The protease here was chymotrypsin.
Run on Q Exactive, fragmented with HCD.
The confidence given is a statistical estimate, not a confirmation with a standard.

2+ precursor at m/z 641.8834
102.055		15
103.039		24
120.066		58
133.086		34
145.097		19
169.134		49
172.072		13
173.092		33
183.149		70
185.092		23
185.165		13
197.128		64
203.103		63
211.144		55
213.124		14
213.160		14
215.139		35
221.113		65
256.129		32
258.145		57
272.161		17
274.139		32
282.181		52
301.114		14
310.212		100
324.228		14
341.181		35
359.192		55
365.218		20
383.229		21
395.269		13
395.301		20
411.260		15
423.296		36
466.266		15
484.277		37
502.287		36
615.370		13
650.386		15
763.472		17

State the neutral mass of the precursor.
The calculation (m/z − 1.00728) × 2 returns 1281.752 Da.

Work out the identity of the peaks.
102.055: y1-H2O+, 120.066: y1+, 203.103: y2-H2O+, 221.113: y2+, 258.145: b3+, 272.161: internal GLT, 274.139: y3-H2O+, 282.181: internal PIA, 310.212: internal PVL, 324.228: internal LLP, 341.181: b4-H2O+, 359.192: b4+, 383.229: internal PIAT, 411.260: internal LTPV, 423.296: internal PVLL, 484.277: y5-H2O+, 502.287: y5+, 615.370: y6+, 650.386: b7-H2O+, 763.472: b8-H2O+

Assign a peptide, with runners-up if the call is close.
  SGLTPVLLPIATT | almost certain, 99%

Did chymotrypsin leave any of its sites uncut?
Missed cleavages: 2; C-terminal to L3 and L7.